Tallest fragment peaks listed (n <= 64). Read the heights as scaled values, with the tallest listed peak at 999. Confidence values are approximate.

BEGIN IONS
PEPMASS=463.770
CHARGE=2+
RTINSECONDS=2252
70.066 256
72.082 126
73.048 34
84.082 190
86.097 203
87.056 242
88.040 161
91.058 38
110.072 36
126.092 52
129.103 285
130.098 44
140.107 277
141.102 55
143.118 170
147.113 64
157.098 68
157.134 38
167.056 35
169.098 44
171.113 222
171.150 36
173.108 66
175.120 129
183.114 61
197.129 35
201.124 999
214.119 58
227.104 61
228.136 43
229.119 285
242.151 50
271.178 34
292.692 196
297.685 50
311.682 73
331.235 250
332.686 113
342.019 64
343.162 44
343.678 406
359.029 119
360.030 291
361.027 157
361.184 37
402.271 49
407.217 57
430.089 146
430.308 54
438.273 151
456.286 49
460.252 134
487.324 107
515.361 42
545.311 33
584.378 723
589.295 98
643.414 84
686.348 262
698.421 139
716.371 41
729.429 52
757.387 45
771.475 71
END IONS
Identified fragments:
147.113,y1 +K
331.235,y2 +K(+56.03)
430.308,y3 +V
487.324,y4 +G
584.378,y5 +P
292.692,y5(2+)
698.421,y6 +N
229.119,b2 +DL
343.162,b3 +N
129.103,y1-H2O
88.040,a1
201.124,a2
157.098,internal-GV
228.136,internal-LN
438.273,internal-PGVK(+56.03)
70.066,imm P
72.082,imm V
84.082,imm K-NH3
86.097,imm L/I
87.056,imm N
Shortlist:
* DLNPGVK(+56.03)K	high, 90%
Modified residues: propionylation on K7
Elemental formula: C41H71N11O13
Monoisotopic mass: 925.5233 Da
Bond coverage: 6 of 7
Source protein: LIM and cysteine-rich domains protein 1 (LMCD1, Q9NZU5)
Location: 7-14
Organism: Homo sapiens
Neutral mass: 925.525 Da
Order taken from the database: D1-L2

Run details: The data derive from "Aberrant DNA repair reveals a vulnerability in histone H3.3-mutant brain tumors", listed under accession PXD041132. Biological source: Homo sapiens. Experimental condition: strain: U2OS; material: cells (histone gel bands from total extract). The digesting enzyme was trypsin. The fragmentation method was HCD, and the measurements were made on Q Exactive HF.